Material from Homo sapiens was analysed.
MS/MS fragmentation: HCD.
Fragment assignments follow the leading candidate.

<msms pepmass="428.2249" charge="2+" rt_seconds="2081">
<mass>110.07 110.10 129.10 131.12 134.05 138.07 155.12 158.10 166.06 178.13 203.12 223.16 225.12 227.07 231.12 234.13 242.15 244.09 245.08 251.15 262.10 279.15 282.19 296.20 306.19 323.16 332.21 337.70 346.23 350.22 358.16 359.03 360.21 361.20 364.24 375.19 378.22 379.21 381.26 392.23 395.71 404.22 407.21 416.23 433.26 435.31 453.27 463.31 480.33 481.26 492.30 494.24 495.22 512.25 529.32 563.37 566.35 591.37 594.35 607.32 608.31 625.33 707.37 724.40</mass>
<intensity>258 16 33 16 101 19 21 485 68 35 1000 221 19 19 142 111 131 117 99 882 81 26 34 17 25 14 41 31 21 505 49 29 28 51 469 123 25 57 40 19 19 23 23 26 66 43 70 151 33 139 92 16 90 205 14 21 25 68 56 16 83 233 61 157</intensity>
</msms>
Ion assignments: 203.12: a2 | 251.15: int(LH) | 350.22: int(VLH) | 364.24: int(LHI) | 110.07: immonium H | 625.33: y5 | 223.16: int(LH-CO) | 512.25: y4 | 724.40: y6 | 463.31: int(VLHI) | 231.12: b2 | 481.26: b4 | 242.15: int(IQ) | 375.19: y3 | 244.09: y2-H2O | 134.05: y1 | 245.08: y2-NH3 | 492.30: int(LHIQ) | 495.22: y4-NH3 | 608.31: y5-NH3 | 262.10: y2 | 453.27: a4 | 707.37: y6-NH3 | 379.21: int(HIQ) | 594.35: b5 | 358.16: y3-NH3 | 566.35: a5 | 494.24: y4-H2O | 607.32: y5-H2O
Top hit: MVLHIQD
Confidence: 0.99
Modifications: none | Precursor error: +3.8 ppm | Intensity explained: 78% | From protein: tRNA wybutosine-synthesizing protein 5 (TYW5, A2RUC4) | Position in protein: 301-307 | Protein's organism: Homo sapiens | Measured neutral mass: 854.435 Da | Residues the ladder does not order: none